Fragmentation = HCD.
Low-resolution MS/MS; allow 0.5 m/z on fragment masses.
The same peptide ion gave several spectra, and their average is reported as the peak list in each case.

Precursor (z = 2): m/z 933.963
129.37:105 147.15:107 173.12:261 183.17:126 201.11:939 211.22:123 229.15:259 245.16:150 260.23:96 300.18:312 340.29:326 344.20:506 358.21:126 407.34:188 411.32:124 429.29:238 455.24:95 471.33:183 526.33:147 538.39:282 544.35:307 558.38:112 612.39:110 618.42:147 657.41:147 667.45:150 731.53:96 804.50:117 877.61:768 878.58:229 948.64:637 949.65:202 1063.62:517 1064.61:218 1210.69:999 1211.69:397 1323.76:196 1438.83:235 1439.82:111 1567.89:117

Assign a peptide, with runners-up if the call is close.
AEVEDIFDAPLEMFLK (0.99)

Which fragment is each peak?
147.15	y1
173.12	a2
183.17	b2-H2O
201.11	b2
260.23	y2
300.18	b3
407.34	y3
411.32	b4-H2O
429.29	b4
526.33	b5-H2O
538.39	y4
544.35	b5
657.41	b6
667.45	y5
804.50	b7
877.61	y7
878.58	y7 13C
948.64	y8
949.65	y8 13C
1063.62	y9
1064.61	y9 13C
1210.69	y10
1211.69	y10 13C
1323.76	y11
1438.83	y12
1439.82	y12 13C
1567.89	y13

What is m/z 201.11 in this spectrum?
m/z 201.11, ion b2, the first 2 residues (AE), charge 1+.

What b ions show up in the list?
b2, b3, b4, b5, b6 and b7.

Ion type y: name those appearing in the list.
y1, y2, y3, y4, y5, y7, y8, y9, y10, y11, y12 and y13.